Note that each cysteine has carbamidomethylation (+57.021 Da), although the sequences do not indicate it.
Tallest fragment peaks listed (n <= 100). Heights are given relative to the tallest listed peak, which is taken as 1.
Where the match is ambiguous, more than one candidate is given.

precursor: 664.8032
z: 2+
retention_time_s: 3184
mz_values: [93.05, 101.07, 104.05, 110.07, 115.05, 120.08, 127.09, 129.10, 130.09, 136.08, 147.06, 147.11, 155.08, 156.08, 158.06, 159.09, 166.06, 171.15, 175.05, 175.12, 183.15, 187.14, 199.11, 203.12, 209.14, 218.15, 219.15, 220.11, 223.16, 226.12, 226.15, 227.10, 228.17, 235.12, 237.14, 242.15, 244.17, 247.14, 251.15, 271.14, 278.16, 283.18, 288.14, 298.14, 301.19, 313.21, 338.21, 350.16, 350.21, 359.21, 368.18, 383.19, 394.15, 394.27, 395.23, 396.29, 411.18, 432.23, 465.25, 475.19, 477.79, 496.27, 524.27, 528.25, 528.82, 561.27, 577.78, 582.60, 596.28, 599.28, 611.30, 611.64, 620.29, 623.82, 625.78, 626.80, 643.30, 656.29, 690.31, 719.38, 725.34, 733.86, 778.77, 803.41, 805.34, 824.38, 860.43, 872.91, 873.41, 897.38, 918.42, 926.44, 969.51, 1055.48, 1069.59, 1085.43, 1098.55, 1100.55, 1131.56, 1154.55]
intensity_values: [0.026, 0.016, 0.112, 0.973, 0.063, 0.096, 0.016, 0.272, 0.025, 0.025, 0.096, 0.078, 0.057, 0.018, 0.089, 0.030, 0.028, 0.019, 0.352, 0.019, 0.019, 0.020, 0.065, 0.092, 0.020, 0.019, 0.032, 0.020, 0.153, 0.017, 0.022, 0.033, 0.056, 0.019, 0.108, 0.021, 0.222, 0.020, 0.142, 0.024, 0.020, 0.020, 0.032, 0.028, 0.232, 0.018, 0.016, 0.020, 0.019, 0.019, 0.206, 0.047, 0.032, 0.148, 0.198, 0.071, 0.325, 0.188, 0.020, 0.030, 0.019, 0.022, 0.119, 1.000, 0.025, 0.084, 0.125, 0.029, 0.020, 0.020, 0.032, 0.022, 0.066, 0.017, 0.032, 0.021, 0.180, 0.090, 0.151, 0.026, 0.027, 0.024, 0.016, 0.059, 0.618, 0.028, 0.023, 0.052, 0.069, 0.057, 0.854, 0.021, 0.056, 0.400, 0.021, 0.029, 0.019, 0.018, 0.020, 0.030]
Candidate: [Carbamyl]-MVHIDEEMGPK
Chance of being right: 99%
Precursor mass error: +1.3 ppm; Explained intensity: 72%; Cleavages seen: 10 of 10; Measured neutral mass: 1327.592 Da; Stretches of unproven order: none
Peak annotations:
104.05,imm. M
110.07,imm. H
127.09,int GP-CO
129.10,y1-H2O
130.09,y1-NH3
147.06,a1
147.11,y1
155.08,int GP
175.05,b1
209.14,int VH-CO
223.16,int HI-CO
226.15,y2-H2O
237.14,int VH
244.17,y2
251.15,int HI
283.18,y3-H2O
301.19,y3
383.19,a3
411.18,b3
432.23,y4
465.25,int VHID
496.27,a4
524.27,b4
528.25,y9^2
561.27,y5
577.78,y10^2
656.29,precursor-NH3^2
690.31,y6
805.34,y7
897.38,b7
918.42,y8
1055.48,y9
1085.43,b9
1154.55,y10

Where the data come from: Sample species: Homo sapiens. Sample details: strain: U2OS; treatment: hydroxyurea; time: 24 h; extract: His10-SUMO-2 conjugate purification (denaturing). Protease used: trypsin. Which fragmentation method? HCD.